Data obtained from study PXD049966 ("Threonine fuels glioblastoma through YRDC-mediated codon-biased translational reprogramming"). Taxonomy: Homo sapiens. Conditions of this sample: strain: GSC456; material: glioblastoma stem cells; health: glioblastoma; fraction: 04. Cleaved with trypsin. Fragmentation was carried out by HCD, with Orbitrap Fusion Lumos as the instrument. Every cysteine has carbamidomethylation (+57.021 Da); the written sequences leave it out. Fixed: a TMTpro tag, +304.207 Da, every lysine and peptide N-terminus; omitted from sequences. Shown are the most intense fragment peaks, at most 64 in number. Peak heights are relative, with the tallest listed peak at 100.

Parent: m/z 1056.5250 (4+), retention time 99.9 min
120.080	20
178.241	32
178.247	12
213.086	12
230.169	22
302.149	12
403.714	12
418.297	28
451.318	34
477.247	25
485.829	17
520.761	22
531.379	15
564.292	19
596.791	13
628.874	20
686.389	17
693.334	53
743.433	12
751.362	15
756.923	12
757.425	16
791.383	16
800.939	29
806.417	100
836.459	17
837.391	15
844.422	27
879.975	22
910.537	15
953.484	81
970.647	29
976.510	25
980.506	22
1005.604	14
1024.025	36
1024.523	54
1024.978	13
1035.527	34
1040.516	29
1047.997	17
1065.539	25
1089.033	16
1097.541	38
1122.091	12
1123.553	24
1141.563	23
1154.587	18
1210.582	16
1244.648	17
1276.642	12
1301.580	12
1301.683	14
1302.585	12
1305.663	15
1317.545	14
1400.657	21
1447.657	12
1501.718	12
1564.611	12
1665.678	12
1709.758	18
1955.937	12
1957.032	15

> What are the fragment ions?
806.417 → b5
953.484 → b6
1024.523 → y15++ 13C
693.334 → b4
1097.541 → y16++
1024.025 → y15++
451.318 → y1
800.939 → y10++
970.647 → y3
1040.516 → b7
1065.539 → y16-CH4SO++
1123.553 → b8-H2O
1141.563 → b8
879.975 → y12++
980.506 → y14++
1400.657 → b10
628.874 → y6++
120.080 → F immonium
564.292 → b3
686.389 → y7++
836.459 → y11++
485.829 → y3++
757.425 → y9++
1089.033 → y16-NH3++
1302.585 → b9 13C
1301.580 → b9
1501.718 → b11
302.149 → int(GPF)

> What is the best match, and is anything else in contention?
1) GSDELFSTCVTNGPFIM(ox)SSNSASAAN(deam)GNDSKK (0.95)

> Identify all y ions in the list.
y1, y3, y6, y7, y9, y10, y11, y12, y14, y15 and y16.